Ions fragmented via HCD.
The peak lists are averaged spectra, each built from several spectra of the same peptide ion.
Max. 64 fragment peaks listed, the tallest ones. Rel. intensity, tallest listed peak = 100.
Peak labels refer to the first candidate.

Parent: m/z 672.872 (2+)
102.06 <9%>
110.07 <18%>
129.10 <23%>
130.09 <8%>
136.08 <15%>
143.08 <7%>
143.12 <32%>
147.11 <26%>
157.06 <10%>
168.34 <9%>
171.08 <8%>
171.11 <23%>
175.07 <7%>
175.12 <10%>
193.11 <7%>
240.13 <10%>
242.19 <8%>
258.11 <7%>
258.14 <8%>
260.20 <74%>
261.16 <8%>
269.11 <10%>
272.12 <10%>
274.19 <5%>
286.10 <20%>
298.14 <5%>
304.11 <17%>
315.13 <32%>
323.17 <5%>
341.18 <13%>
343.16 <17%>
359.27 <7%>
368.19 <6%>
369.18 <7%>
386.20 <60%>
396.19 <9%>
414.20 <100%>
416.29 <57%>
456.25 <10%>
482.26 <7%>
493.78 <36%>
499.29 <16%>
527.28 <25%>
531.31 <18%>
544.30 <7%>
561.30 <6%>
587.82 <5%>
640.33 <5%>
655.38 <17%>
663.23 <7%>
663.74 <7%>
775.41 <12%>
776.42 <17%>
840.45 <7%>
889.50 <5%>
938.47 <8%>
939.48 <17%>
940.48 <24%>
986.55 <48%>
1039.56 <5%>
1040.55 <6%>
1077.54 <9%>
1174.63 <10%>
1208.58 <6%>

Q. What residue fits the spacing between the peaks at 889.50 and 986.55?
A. Between the peaks lies a gap of 97.05, matching proline (P), for which the residue mass is 97.05.

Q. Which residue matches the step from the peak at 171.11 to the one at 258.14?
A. Gap 87.03: serine (S), residue mass 87.03.

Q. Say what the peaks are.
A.
  147.11 y(1) +K
  889.50 y(8)
  986.55 y(9) +P
  493.78 y(9)++
  544.30 y(10)++ +T
  1174.63 y(11) +S
  587.82 y(11)++
  171.11 b(2) +GI
  258.14 b(3) +S
  456.25 b(5) +TP
  527.28 b(6) +A
  129.10 y(1)-H2O
  130.09 y(1)-NH3
  240.13 b(3)-H2O
  341.18 b(4)-H2O
  143.12 a(2)
  499.29 a(6)
  298.14 internal PAE
  640.33 internal PAEDKV
  102.06 E immonium

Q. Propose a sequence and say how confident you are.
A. GISTPAEDKVTVK
Estimated probability: 99%

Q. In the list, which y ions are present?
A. y1, y8, y9, y10 and y11.